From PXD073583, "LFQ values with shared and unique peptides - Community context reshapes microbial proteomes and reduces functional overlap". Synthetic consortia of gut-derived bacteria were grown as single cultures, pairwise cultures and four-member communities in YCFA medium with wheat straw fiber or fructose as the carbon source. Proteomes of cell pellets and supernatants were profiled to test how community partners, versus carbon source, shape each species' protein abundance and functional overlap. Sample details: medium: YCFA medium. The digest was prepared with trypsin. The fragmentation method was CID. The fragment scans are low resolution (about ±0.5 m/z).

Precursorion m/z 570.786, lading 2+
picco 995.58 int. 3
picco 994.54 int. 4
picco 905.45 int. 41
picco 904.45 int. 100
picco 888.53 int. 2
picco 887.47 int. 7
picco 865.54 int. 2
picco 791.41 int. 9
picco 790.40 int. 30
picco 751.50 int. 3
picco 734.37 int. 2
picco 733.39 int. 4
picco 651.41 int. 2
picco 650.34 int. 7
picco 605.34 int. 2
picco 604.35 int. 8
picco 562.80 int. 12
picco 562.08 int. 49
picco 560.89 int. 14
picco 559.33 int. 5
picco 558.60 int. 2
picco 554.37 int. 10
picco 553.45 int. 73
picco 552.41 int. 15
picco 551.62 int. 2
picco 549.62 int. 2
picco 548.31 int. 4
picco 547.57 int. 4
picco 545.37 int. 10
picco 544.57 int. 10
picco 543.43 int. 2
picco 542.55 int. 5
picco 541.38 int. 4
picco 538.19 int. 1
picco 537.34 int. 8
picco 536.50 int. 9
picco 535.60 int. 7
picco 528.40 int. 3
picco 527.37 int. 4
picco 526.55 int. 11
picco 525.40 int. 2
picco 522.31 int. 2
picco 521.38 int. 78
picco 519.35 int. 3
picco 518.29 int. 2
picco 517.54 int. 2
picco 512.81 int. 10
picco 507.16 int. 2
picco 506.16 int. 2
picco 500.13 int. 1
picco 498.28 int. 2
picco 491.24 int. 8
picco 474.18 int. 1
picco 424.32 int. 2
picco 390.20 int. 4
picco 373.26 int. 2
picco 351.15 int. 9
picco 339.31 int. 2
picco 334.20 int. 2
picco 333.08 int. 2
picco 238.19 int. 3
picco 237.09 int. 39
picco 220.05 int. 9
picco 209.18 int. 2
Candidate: VHNGEITNEK, probability 0.99
Elemental formula: C47H77N15O18
Share of listed intensity explained: 59%
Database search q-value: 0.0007
Organism: Butyrivibrio fibrisolvens
Precursor neutral mass: 1139.557 Da
Order taken from the database: G4-E5
Fragment ions: 237.09 (b2), 351.15 (b3), 491.24 (y4), 519.35 (b5-H2O), 521.38 (y9^2+), 562.08 (precursor-H2O^2+), 604.35 (y5), 605.34 (y5 13C), 650.34 (b6), 651.41 (b6 13C), 751.50 (b7), 790.40 (y7), 791.41 (y7 13C), 865.54 (b8), 887.47 (y8-NH3), 888.53 (y8-NH3 13C), 904.45 (y8), 905.45 (y8 13C), 994.54 (b9), 995.58 (b9 13C)